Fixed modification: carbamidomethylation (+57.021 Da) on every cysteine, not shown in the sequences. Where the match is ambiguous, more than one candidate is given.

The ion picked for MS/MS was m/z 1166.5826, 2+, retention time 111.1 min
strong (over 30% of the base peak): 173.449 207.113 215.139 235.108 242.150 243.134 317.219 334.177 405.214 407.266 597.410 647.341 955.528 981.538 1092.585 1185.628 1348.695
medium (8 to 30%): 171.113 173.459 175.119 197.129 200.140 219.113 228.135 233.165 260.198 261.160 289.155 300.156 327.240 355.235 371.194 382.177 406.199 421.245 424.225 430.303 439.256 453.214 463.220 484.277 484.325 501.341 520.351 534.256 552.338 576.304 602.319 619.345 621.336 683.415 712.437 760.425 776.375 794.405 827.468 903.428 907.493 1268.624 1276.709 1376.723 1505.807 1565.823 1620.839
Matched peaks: 260.198 y2 +LK, 317.219 y3 +G, 430.303 y4 +L, 501.341 y5 +A, 827.468 y7 +YY, 955.528 y9 +GA, 1092.585 y10 +H, 1276.709 y12 +AL, 1505.807 y15 +GTA, 1620.839 y16 +N(deam), 235.108 b2 +YA, 334.177 b3 +V, 405.214 b4 +A, 207.113 a2, 242.150 AVA internal, 355.235 ALGL internal
Interpretation: YAVAFCN(deam)GTAALHGAYYALGLK, 85%; or YAVAFCNGTAALHGAYYALGLK at M+1, 10%
The extra dalton could be deamidation or an isotope peak.
Modifications: deamidation on N7
Molecular formula: C108H158N26O30S
Share of listed intensity explained: 33%
Protein: UDP-4-keto-6-deoxy-N-acetylglucosamine 4-aminotransferase (pseC, D5RFF7)
Position in protein: 49-70
Observed mass: 2331.151 Da

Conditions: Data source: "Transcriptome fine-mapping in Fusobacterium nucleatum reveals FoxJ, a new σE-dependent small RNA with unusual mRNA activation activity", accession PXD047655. This one is from Fusobacterium nucleatum subsp. nucleatum ATCC 23726. Experimental condition: strain: ATCC 23726; material: cells; genome: NZ_CP028109.1. Enzymatic digestion was performed using trypsin. These are HCD spectra acquired on Orbitrap Fusion.